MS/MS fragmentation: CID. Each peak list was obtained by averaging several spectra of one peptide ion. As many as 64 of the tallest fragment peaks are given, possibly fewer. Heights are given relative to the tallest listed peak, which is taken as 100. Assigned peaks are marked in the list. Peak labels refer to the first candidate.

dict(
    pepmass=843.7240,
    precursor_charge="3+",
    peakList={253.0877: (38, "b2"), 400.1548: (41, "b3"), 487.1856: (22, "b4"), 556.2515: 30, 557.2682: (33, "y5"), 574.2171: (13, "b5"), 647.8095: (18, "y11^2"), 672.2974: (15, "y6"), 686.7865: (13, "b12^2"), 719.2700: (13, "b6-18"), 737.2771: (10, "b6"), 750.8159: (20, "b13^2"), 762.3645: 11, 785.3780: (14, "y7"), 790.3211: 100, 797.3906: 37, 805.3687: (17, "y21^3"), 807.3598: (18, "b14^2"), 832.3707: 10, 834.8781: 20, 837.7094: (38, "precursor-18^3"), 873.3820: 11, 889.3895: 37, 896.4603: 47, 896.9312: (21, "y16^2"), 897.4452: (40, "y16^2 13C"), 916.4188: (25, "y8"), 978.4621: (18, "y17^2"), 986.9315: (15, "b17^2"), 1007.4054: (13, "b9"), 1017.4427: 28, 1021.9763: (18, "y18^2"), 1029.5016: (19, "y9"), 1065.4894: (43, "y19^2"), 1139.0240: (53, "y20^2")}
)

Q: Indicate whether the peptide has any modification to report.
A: None.

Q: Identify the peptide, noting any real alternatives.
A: DHFSSYGNVVEHQIMLDHSTGR (prob. 99%)